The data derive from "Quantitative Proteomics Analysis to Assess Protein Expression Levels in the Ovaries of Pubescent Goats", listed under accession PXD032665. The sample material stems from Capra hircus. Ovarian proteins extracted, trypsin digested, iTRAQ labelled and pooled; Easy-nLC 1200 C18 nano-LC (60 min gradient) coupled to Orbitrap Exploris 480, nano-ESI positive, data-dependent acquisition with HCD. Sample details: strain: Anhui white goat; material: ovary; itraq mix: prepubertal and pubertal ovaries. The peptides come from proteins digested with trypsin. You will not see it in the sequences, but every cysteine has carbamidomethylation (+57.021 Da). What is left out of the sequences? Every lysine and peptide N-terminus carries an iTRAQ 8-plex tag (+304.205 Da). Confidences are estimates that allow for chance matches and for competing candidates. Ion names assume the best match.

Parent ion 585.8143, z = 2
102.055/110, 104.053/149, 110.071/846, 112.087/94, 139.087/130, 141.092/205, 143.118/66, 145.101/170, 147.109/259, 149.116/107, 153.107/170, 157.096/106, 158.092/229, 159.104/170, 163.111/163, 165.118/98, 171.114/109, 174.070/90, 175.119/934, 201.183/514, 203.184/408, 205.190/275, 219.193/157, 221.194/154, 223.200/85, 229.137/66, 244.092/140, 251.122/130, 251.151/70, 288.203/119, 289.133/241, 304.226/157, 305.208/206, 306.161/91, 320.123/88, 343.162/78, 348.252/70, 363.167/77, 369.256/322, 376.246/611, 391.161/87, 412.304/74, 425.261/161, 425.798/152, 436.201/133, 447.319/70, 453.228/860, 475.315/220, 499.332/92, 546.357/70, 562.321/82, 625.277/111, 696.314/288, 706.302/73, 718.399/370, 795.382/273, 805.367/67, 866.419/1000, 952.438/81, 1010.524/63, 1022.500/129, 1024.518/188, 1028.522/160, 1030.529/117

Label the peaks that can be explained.
175.12 y1, 306.16 y2, 453.23 y3, 625.28 y5, 696.31 y6, 795.38 y7, 376.25 b1, 475.32 b2, 546.36 b3, 718.40 b5, 158.09 y1-17, 289.13 y2-17, 436.20 y3-17, 348.25 a1, 447.32 a2, 244.09 internal AGD, 320.12 internal GDF, 343.16 internal VAGD, 391.16 internal AGDF, 104.05 imm. M, 112.09 imm. R-17

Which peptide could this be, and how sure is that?
AVAGDFMR
Assignment confidence: very strong

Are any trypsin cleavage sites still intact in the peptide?
No missed sites.